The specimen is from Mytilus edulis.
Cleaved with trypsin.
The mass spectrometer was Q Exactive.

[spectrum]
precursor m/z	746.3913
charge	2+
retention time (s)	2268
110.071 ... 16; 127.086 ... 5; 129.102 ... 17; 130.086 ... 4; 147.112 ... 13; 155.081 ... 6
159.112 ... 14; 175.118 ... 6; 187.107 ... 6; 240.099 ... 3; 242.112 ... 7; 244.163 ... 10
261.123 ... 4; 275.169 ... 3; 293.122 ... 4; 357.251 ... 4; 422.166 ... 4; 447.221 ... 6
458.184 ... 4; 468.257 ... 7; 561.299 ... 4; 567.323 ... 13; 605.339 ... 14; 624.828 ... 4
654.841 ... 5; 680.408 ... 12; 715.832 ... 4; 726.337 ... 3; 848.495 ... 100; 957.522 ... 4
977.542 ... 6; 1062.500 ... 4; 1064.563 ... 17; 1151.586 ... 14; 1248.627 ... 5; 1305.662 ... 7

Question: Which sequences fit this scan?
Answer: SVGPSSEPAIVSHPK, probability 99%

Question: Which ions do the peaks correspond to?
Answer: 110.071 (imm(H)), 127.086 (int. GP-CO), 129.102 (y1-H2O), 130.086 (y1-NH3), 147.112 (y1), 155.081 (int. GP), 159.112 (a2), 187.107 (b2), 242.112 (int. GPS), 244.163 (y2), 468.257 (y4), 567.323 (y5), 605.339 (int. PAIVSH), 624.828 (y12++), 680.408 (y6), 848.495 (y8), 977.542 (y9), 1064.563 (y10), 1151.586 (y11), 1248.627 (b13), 1305.662 (y13)

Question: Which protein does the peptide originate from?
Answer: Ragulator complex protein LAMTOR1 (MEDL_65870, A0A8S3VI00), residues 35 to 49.

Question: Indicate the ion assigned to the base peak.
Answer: m/z 848.495 is assigned as y8, that is, the last 8 residues (PAIVSHPK), charge 1+.

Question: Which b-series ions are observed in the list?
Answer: b2 and b13.

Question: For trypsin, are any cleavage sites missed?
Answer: Missed cleavages: none.